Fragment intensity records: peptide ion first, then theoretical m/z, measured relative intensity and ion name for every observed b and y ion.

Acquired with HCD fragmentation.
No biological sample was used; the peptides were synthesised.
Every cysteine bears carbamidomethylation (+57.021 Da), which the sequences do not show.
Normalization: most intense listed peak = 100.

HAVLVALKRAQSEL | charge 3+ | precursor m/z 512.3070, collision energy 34
<pre>
[132.102,52] <y1>
[209.103,100] <b2>
[260.666,4] <b5(2+)>
[296.184,4] <b6(2+)>
[308.172,51] <b3>
[348.177,4] <y3>
[421.256,83] <b4>
[472.780,5] <y8(2+)>
[494.824,7] <b9(2+)>
[508.298,6] <y9(2+)>
[520.324,53] <b5>
[530.343,6] <b10(2+)>
[557.833,8] <y10(2+)>
[591.361,49] <b6>
[594.372,18] <b11(2+)>
[614.375,12] <y11(2+)>
[637.888,12] <b12(2+)>
[663.909,17] <y12(2+)>
[699.427,24] <y13(2+)>
[702.410,23] <b13(2+)>
[703.373,18] <y6>
[704.445,5] <b7>
[831.468,28] <y7>
[944.552,15] <y8>
[1015.589,21] <y9>
[1114.658,7] <y10>
</pre>

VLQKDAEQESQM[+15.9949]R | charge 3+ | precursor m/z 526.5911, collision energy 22
<pre>
[175.119,1] <y1>
[213.160,32] <b2>
[225.610,1] <y3(2+)>
[269.126,5] <y4(2+)>
[322.154,3] <y2>
[328.192,1] <b6(2+)>
[333.647,3] <y5(2+)>
[341.218,6] <b3>
[392.714,6] <b7(2+)>
[397.677,11] <y6(2+)>
[450.213,11] <y3>
[456.743,15] <b8(2+)>
[462.198,1] <y7(2+)>
[469.313,1] <b4>
[521.264,36] <b9(2+)>
[537.245,34] <y4>
[555.230,2] <y9(2+)>
[564.780,5] <b10(2+)>
[584.340,1] <b5>
[619.278,15] <y10(2+)>
[628.810,1] <b11(2+)>
[655.377,3] <b6>
[666.288,28] <y5>
[683.307,100] <y11(2+)>
[702.327,1] <b12(2+)>
[739.849,21] <y12(2+)>
[784.420,11] <b7>
[794.346,4] <y6>
[912.479,4] <b8>
[1041.521,2] <b9>
[1109.453,1] <y9>
</pre>

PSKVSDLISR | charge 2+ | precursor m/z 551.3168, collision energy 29
<pre>
[175.119,7] <y1>
[185.092,15] <b2>
[262.151,5] <y2>
[313.187,26] <b3>
[375.235,5] <y3>
[395.227,5] <y7(2+)>
[412.255,34] <b4>
[459.274,44] <y8(2+)>
[488.319,25] <y4>
[499.287,7] <b5>
[502.790,42] <y9(2+)>
[603.346,15] <y5>
[614.314,6] <b6>
[690.378,100] <y6>
[727.398,6] <b7>
[789.446,87] <y7>
[840.483,4] <b8>
[917.541,22] <y8>
[927.515,2] <b9>
[1004.573,28] <y9>
</pre>

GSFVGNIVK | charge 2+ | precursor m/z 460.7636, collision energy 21
<pre>
[145.061,13] <b2>
[147.113,10] <y1>
[246.181,6] <y2>
[292.129,23] <b3>
[315.203,1] <y6(2+)>
[359.265,1] <y3>
[388.737,59] <y7(2+)>
[391.198,14] <b4>
[432.253,3] <y8(2+)>
[448.219,1] <b5>
[473.308,4] <y4>
[530.330,100] <y5>
[562.262,1] <b6>
[629.398,61] <y6>
[675.346,1] <b7>
[774.414,2] <b8>
[776.466,22] <y7>
</pre>